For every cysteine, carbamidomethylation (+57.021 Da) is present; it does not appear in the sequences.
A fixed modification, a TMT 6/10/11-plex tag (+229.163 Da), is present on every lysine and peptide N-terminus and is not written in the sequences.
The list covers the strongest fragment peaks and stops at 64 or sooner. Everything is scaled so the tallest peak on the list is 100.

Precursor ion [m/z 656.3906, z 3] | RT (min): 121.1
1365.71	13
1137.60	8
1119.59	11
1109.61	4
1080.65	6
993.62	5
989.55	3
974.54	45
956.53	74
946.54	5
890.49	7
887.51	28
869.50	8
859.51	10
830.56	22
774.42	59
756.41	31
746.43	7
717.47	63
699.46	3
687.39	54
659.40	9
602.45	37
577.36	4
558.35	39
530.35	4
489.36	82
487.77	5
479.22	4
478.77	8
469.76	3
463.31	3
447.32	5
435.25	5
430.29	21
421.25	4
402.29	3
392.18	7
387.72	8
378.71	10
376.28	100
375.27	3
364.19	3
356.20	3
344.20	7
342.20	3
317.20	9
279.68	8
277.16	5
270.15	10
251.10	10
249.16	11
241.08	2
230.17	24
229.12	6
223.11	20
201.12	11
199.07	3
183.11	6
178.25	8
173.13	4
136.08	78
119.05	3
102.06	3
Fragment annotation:
- imm(E), 102.06
- imm(Y), 136.08
- int SL-CO, 173.13
- int SL-H2O, 183.11
- int SL, 201.12
- int SY-CO, 223.11
- int LD, 229.12
- cleaved tag, 230.17
- int YL-CO, 249.16
- int SY, 251.10
- int YL, 277.16
- b1+, 317.20
- int LDL, 342.20
- int LSY, 364.19
- y1+, 376.28
- int YLD, 392.18
- a2+, 402.29
- b2+, 430.29
- int SYLD, 479.22
- y2+, 489.36
- a3+, 530.35
- b3+, 558.35
- y3+, 602.45
- a4+, 659.40
- b4+, 687.39
- y4-H2O+, 699.46
- y4+, 717.47
- a5+, 746.43
- b5-H2O+, 756.41
- b5+, 774.42
- y5+, 830.56
- a6+, 859.51
- b6-H2O+, 869.50
- b6+, 887.51
- a7+, 946.54
- b7-H2O+, 956.53
- b7+, 974.54
- y6+, 993.62
- y7+, 1080.65
- a8+, 1109.61
- b8-H2O+, 1119.59
- b8+, 1137.60
- b10+, 1365.71
Potential peptides:
1. SLQESLSYLDLLK: 0.99
Mods: only the fixed ones
Formula: C84[13C]8H153N17[15N]2O27
Share of listed intensity explained: 90%
Bonds covered: 12 of 12
From protein: Aspartyl/glutamyl-tRNA(Asn/Gln) amidotransferase subunit C (gatC, B8FXM4)
Taxon: Desulfitobacterium hafniense
Precursor neutral mass: 1966.150 Da

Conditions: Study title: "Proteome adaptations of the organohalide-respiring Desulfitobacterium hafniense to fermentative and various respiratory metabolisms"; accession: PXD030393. Sample from Desulfitobacterium hafniense DCB-2. The sample: strain: DCB-2; material: cells; extract: OFF-Gel peptide fraction; fraction: 02. Proteins were cut into peptides with trypsin. Precursors were fragmented using HCD; instrument: Orbitrap Fusion Lumos.